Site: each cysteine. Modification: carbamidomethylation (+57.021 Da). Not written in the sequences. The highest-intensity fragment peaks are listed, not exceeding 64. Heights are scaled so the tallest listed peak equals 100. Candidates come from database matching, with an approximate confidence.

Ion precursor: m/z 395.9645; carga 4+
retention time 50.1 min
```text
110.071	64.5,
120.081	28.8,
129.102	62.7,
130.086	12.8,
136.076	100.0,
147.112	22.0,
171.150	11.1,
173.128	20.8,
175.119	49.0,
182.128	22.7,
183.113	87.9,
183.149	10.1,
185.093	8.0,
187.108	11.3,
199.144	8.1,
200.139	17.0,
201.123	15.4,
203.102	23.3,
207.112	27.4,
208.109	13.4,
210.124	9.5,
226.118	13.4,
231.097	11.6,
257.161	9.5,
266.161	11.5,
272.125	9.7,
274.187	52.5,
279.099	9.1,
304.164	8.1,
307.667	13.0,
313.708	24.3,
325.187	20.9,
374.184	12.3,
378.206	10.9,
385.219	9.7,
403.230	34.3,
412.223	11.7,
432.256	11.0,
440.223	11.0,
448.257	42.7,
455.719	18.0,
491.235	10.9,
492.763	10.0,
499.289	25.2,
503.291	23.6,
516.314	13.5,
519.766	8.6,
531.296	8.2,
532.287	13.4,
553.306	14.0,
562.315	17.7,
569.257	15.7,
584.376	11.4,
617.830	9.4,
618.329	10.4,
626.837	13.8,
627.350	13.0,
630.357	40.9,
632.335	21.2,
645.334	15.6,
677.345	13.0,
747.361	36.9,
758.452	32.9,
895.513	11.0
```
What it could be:
1. QVTEEVHKNIEVR, 99%
Modifications: none
Chemical formula: C67H113N21O23
Monoisotopic mass: 1579.8318 Da
Precursor error: -1.8 ppm
Matched intensity: 37%
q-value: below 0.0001
Protein's organism: Mus musculus
Neutral mass: 1579.829 Da
Explained peaks:
175.119 → y1 +R
274.187 → y2 +V
403.230 → y3 +E
516.314 → y4 +I
630.357 → y5 +N
758.452 → y6 +K
895.513 → y7 +H
448.257 → y7^2
562.315 → y9^2 +EV
626.837 → y10^2 +E
257.161 → y2-NH3
385.219 → y3-H2O
499.289 → y4-NH3
553.306 → y9-H2O^2
617.830 → y10-H2O^2
618.329 → y10-NH3^2
210.124 → b2-H2O
569.257 → b5-H2O
645.334 → b11-H2O^2
200.139 → a2
110.071 → immonium H

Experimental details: The sample comes from Mus musculus. Digestion was done with trypsin. Data were collected with HCD fragmentation on Orbitrap Exploris 480.